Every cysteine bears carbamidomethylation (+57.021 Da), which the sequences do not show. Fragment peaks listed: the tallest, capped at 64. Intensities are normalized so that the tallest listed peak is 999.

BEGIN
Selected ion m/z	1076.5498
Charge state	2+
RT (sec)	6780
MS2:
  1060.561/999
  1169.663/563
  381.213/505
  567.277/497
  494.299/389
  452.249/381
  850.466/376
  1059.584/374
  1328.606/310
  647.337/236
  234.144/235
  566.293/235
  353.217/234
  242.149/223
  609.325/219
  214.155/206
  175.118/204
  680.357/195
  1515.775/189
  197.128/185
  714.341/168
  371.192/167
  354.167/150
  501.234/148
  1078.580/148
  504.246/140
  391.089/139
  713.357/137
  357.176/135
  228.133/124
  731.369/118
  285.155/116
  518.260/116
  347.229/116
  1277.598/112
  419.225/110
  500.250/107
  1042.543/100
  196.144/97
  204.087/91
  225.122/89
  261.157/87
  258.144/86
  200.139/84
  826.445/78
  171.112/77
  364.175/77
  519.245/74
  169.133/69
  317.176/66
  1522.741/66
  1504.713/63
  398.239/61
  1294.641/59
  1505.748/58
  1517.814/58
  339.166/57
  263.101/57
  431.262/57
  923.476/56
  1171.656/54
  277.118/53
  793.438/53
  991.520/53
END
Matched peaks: 214.155 -> a2 | 225.122 -> b2-NH3 | 242.149 -> b2 | 258.144 -> y2-NH3 | 354.167 -> b3-NH3 | 371.192 -> b3 | 500.250 -> b4-H2O | 501.234 -> b4-NH3 | 518.260 -> b4 | 519.245 -> y4 | 647.337 -> y5 | 923.476 -> y7 | 1277.598 -> y10-NH3 | 1294.641 -> y10 | 1504.713 -> y12-NH3 | 1505.748 -> b12
Sequence: QIEFIQVQENYIKDEQK (prob. 0.90)
Calculated mass: 2151.0848 Da | Error: +0.1 ppm | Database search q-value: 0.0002

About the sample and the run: Derived from Schistosoma mansoni. Experimental condition: material: male posterior third (back end); time: adult, 45 days after mouse infection; sex: male. Digest: trypsin.